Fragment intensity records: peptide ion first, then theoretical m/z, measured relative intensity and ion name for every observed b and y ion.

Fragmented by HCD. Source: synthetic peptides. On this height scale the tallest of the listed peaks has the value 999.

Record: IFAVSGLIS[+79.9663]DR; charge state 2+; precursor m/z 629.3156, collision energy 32
175.119 <300> y1
261.160 <999> b2
332.197 <849> b3
457.144 <100> y3
575.319 <80> b6
740.334 <70> y6
827.366 <280> y7
926.434 <130> y8
997.471 <280> y9

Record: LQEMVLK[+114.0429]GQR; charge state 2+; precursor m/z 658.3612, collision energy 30
175.119 <60> y1
242.150 <420> b2
303.178 <20> y2
358.214 <10> y5^2
360.199 <300> y3
371.193 <250> b3
407.748 <30> y6^2
502.233 <60> b4
537.790 <10> y8^2
602.337 <310> y4
714.385 <20> b6
715.421 <500> y5
814.489 <350> y6
945.530 <420> y7
956.523 <30> b7
1074.572 <999> y8
1202.631 <30> y9

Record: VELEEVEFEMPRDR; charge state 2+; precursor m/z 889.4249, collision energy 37
175.119 <500> y1
229.118 <999> b2
290.146 <80> y2
342.202 <210> b3
471.245 <160> b4
475.729 <190> y7^2
540.251 <80> y8^2
543.300 <70> y4
589.785 <140> y9^2
600.288 <130> b5
654.306 <140> y10^2
674.340 <130> y5
699.356 <30> b6
718.827 <80> y11^2
775.369 <280> y12^2
803.383 <40> y6
839.891 <70> y13^2
950.451 <80> y7
1079.494 <50> y8
1178.562 <50> y9
1307.605 <50> y10
1436.647 <30> y11
1603.731 <110> b13

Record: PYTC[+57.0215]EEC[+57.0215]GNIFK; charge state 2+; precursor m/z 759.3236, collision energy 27
147.113 <120> y1
261.123 <460> b2
294.181 <290> y2
362.171 <210> b3
407.265 <50> y3
521.308 <30> y4
522.202 <50> b4
578.330 <100> y5
578.742 <70> y9^2
629.266 <90> y10^2
651.244 <80> b5
710.797 <90> y11^2
738.360 <180> y6
780.287 <90> b6
867.403 <200> y7
940.318 <40> b7
996.445 <230> y8
1111.382 <140> b9
1156.476 <390> y9
1224.466 <140> b10
1257.524 <999> y10
1371.534 <30> b11
1420.587 <250> y11

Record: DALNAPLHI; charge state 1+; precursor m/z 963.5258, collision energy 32
187.071 <40> b2
269.161 <999> y2
300.155 <90> b3
382.245 <60> y3
414.198 <120> b4
479.298 <599> y4
485.235 <220> b5
550.335 <140> y5
582.288 <70> b6
664.378 <50> y6
832.431 <150> b8
848.499 <50> y8

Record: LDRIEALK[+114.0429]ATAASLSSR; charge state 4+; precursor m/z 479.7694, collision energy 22
175.095 <20> y3^2
175.119 <20> y1
229.118 <40> b2
231.637 <110> y4^2
262.151 <90> y2
275.153 <140> y5^2
310.672 <60> y6^2
314.177 <80> b5^2
346.190 <10> y7^2
349.183 <999> y3
349.695 <50> b6^2
385.219 <20> b3
406.237 <50> b7^2
409.235 <20> b10^3
432.233 <10> y9^2
432.914 <60> b11^3
456.593 <110> b12^3
462.267 <410> y4
473.591 <30> y13^3
485.604 <70> b13^3
498.303 <40> b4
527.306 <60> b8^2
549.299 <569> y5
553.302 <160> y10^2
562.825 <40> b9^2
563.320 <40> y15^3
601.662 <110> y16^3
609.844 <50> y11^2
613.349 <60> b10^2
620.336 <190> y6
627.346 <120> b5
648.867 <190> b11^2
684.386 <230> b12^2
691.373 <70> y7
698.383 <230> b6
709.884 <50> y13^2
727.902 <340> b13^2
792.421 <30> y8
811.467 <230> b7
863.458 <20> y9
1053.605 <20> b8

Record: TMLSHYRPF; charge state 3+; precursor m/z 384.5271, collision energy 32
233.095 <40> b2
263.139 <240> y2
360.185 <999> y5^2
403.701 <599> y6^2
419.240 <180> y3
460.243 <200> y7^2
525.763 <70> y8^2
582.303 <879> y4
719.362 <230> y5
806.394 <430> y6
919.478 <60> y7

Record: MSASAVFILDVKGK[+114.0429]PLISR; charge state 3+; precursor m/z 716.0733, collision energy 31
175.119 <50> y1
219.080 <260> b2
262.151 <60> y2
290.117 <90> b3
375.235 <20> y3
377.149 <60> b4
448.186 <70> b5
506.817 <90> y8^2
547.254 <40> b6
556.351 <260> y9^2
585.372 <330> y5
613.864 <140> y10^2
670.406 <310> y11^2
726.948 <330> y12^2
800.483 <999> y13^2
827.510 <80> y6
850.017 <629> y14^2
884.531 <460> y7
885.535 <569> y15^2
929.051 <539> y16^2
964.570 <609> y17^2
1008.086 <629> y18^2
1012.626 <250> y8
1111.695 <120> y9
1226.722 <150> y10
1339.806 <130> y11
1452.890 <20> y12

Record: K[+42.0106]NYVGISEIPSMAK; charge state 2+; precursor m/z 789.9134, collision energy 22
147.113 <40> y1
218.150 <50> y2
285.156 <280> b2
436.222 <20> y4
448.219 <480> b3
533.275 <659> y5
547.287 <370> b4
604.309 <70> b5
646.359 <110> y6
647.839 <20> y12^2
717.393 <170> b6
775.402 <80> y7
804.425 <30> b7
862.434 <490> y8
933.468 <60> b8
975.518 <110> y9
1032.539 <999> y10
1046.552 <210> b9
1131.608 <360> y11
1294.671 <270> y12
1361.677 <20> b12
1408.714 <50> y13
1432.714 <40> b13